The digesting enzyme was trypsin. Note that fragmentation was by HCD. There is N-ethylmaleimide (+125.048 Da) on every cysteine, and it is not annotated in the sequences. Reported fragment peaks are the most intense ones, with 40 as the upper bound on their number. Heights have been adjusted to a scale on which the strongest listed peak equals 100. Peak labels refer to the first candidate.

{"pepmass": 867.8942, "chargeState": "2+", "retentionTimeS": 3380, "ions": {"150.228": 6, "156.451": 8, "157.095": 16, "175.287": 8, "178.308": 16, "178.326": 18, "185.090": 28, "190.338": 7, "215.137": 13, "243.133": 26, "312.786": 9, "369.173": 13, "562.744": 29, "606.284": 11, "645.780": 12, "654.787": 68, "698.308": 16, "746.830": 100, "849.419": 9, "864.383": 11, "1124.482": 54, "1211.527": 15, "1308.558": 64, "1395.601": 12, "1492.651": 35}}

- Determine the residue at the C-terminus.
  Residue: leucine or isoleucine (L/I).

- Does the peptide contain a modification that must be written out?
  Nope.

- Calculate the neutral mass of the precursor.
  The calculation (m/z − 1.00728) × 2 returns 1733.774 Da.

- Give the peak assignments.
  606.284: y5
1124.482: y9
562.744: y9^2
1211.527: y10
1308.558: y11
654.787: y11^2
1395.601: y12
698.308: y12^2
1492.651: y13
746.830: y13^2
243.133: b2
645.780: y11-H2O^2
215.137: a2
157.095: int PS-CO
185.090: int PS
369.173: int PSPS

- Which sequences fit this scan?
  #1 IEPSPSPYEEYSSHL (0.99)

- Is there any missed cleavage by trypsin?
  Zero.